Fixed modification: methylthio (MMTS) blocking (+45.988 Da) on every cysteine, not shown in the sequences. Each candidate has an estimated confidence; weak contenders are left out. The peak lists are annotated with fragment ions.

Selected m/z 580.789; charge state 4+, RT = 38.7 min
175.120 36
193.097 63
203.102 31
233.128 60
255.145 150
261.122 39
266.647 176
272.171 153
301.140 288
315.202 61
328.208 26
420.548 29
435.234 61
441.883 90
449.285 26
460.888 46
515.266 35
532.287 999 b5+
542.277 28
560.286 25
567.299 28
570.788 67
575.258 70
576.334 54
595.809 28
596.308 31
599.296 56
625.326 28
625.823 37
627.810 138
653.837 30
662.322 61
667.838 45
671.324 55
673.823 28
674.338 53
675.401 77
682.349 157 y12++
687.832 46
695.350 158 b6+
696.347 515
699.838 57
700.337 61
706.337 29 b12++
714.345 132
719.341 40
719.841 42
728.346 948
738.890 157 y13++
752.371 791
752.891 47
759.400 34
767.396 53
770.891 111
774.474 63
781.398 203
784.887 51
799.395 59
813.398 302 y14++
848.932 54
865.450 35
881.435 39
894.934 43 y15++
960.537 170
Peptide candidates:
  LGM[Oxidation]LTYCLFVHASSRGFLDK [fairly high, 90%]
Mods: oxidation on M3
Calculated mass: 2319.1214 Da
Share of listed intensity explained: 24%
Bonds covered: 5 of 19
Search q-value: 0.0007
Organism: Homo sapiens
Precursor neutral mass: 2319.127 Da

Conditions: Species sampled: Homo sapiens. The study identifies PHF3 as a reader of the phosphorylated RNA polymerase II C-terminal domain and a regulator of transcription and mRNA stability. This dataset maps the PHF3 interactome: FLAG-tagged PHF3 was transiently expressed in HEK293T cells and immunoprecipitated with anti-FLAG beads, with empty-vector immunoprecipitations as controls, across several independent experiments. Sample details: strain: HEK293T; material: cells (anti-FLAG immunoprecipitate); time: 48 h after transfection; extract: glycine eluate, trypsin digest. The proteins had been digested by trypsin. MS2 spectra: HCD, acquired on Q Exactive.